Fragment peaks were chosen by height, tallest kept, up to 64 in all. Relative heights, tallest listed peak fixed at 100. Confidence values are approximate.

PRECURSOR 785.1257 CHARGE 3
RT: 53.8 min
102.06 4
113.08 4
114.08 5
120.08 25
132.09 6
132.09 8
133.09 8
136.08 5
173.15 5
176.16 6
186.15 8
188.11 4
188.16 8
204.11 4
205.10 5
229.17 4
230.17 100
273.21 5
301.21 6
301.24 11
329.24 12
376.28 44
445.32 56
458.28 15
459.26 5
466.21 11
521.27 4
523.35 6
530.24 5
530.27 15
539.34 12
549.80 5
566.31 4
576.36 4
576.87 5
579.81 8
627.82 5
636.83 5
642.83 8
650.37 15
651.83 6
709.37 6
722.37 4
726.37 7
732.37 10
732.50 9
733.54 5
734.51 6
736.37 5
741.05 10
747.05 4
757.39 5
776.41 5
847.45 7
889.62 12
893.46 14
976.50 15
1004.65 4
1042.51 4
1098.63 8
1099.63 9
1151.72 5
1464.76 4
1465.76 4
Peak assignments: 376.28 [y1], 733.54 [y2], 889.62 [y4], 445.32 [y4^2], 1004.65 [y5], 1151.72 [y6], 576.36 [y6^2], 329.24 [b1], 458.28 [b2], 776.41 [b6], 847.45 [b7], 976.50 [b8], 1464.76 [b12], 301.24 [a1], 120.08 [Imm-F], 230.17 [cleaved tag], 576.87 [y6^2 iso1], 1465.76 [b12 iso1]
Assignment: [TMT6plex]-VEFGGGAELLFDGVK[TMT6plex]K[TMT6plex], probability 90%
Calculated monoisotopic mass: 2352.3662 Da | Precursor mass error: -4.6 ppm | Bond coverage: 10 of 15 | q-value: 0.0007 | From protein: Ubiquitin-related modifier 1 (Urm1, Q9D2P4) | Location: 9-24 | Residues the ladder does not order: F3-G6, G13-V14

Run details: The sample was prepared from Mus musculus. Digested with trypsin. For these measurements the instrument was Q Exactive and fragmentation was done by HCD.